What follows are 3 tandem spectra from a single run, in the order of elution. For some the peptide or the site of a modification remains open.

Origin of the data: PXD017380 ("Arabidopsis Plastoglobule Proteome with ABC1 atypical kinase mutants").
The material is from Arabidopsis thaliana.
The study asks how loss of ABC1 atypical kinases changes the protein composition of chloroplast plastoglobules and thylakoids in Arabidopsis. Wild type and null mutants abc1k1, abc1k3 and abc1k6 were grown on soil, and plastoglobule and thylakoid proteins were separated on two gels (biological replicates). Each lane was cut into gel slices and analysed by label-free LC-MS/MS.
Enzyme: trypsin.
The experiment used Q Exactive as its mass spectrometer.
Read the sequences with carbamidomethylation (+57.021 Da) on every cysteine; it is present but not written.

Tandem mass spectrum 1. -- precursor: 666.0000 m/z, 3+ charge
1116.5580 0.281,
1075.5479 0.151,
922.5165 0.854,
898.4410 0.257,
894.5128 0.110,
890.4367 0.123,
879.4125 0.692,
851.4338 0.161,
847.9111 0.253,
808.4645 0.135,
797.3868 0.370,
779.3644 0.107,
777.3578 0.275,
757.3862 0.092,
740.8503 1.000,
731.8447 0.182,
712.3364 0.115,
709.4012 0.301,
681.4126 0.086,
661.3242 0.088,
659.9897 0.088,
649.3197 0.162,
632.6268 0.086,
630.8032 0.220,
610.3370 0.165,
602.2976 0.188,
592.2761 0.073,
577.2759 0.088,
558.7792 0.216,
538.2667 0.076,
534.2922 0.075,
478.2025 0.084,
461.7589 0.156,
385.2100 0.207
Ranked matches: {"VTTTIGYGSPNKANSYSVH": 0.99}
Matched intensity: 50%
Explained peaks: 740.85 = y14 2+ | 797.39 = y15 2+ | 1116.56 = y10 | 777.36 = y7 | 898.44 = y17 2+ | 847.91 = y16 2+ | 630.80 = y12 2+ | 558.78 = y10 2+ | 385.21 = b4-H2O | 602.30 = y11 2+ | 731.84 = y14-H2O 2+ | 712.34 = y13 2+ | 659.99 = p-H2O 3+ | 592.28 = y5

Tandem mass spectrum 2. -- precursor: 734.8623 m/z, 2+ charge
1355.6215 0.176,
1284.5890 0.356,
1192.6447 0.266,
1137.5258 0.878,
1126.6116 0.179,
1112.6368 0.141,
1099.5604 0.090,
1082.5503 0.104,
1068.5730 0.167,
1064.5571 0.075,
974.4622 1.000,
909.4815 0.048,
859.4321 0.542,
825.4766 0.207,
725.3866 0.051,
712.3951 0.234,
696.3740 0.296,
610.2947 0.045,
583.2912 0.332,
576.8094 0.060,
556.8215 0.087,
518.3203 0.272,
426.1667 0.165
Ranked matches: {"LAFYDYIGN[Ammonia-loss]NPAK": 0.35, "LAFYDYIGNN[Ammonia-loss]PAK": 0.35}
Explained peaks (best match): 974.46 = y9 | 1137.53 = y10 | 859.43 = y8 | 1284.59 = y11 | 583.29 = y6 | 696.37 = y7 | 1355.62 = y12 | 426.17 = int FYD | 610.29 = b5

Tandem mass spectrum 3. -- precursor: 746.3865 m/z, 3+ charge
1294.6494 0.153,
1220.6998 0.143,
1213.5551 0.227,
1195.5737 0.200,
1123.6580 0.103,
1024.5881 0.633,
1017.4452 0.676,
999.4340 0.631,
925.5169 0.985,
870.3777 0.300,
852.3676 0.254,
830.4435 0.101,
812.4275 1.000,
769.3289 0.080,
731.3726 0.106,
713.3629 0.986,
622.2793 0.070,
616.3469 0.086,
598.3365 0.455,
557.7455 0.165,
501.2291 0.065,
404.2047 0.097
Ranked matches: unknown